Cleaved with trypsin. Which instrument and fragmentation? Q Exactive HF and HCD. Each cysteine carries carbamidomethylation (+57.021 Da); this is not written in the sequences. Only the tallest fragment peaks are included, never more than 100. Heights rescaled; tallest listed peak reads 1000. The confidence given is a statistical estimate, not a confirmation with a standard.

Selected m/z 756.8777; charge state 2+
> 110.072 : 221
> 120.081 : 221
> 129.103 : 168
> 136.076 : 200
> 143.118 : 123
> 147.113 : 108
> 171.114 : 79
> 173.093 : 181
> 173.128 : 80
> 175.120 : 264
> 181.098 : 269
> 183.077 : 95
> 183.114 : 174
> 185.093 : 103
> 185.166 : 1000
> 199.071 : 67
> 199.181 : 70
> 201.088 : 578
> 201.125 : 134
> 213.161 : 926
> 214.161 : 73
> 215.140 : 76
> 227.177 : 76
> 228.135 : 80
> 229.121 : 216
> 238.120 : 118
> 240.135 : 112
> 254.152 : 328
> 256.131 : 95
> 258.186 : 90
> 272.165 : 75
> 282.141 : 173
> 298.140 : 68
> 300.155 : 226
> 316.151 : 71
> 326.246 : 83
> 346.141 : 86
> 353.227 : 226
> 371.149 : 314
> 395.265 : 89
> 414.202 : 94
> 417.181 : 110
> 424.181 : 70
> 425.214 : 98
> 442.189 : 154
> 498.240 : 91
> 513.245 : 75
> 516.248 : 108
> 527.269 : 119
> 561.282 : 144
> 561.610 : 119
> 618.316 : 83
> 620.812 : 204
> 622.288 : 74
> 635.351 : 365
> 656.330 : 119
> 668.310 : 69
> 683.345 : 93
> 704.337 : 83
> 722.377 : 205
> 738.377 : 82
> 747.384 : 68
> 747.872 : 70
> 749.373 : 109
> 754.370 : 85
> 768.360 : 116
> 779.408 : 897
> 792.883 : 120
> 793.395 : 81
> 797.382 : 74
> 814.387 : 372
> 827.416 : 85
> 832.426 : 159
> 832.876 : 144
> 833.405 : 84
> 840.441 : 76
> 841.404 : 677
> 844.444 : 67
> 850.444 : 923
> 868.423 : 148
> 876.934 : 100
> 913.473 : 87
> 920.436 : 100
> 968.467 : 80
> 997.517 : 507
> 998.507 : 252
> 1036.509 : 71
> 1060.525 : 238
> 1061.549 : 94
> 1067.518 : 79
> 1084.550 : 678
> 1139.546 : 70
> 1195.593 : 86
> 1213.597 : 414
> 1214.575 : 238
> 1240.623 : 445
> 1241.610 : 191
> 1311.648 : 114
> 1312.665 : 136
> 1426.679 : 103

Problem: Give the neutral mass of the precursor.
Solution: 1511.741 Da [(m/z − 1.00728) × 2].

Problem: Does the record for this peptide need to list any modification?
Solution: No, none.

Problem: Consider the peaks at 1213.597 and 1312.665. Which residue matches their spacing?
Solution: Observed 99.068, residue mass 99.068, matched to valine (V).

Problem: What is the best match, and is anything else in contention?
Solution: EAVESFAGSPLSYR (prob. 0.99)

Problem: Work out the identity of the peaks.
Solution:
- 175.120: y(1)
- 425.214: y(3)
- 635.351: y(5)
- 722.377: y(6)
- 779.408: y(7)
- 850.444: y(8)
- 997.517: y(9)
- 1084.550: y(10)
- 1213.597: y(11)
- 1312.665: y(12)
- 201.088: b(2)
- 300.155: b(3)
- 618.316: y(5)-NH3
- 832.426: y(8)-H2O
- 833.405: y(8)-NH3
- 1067.518: y(10)-NH3
- 1195.593: y(11)-H2O
- 683.345: y(13)-H2O++
- 183.077: b(2)-H2O
- 282.141: b(3)-H2O
- 173.093: a(2)
- 272.165: a(3)
- 747.872: precursor-H2O++
- 298.140: VES-H2O internal
- 316.151: VES internal
- 120.081: immonium F
- 136.076: immonium Y

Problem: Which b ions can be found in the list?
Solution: b2 and b3.

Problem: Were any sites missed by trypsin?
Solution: None were missed.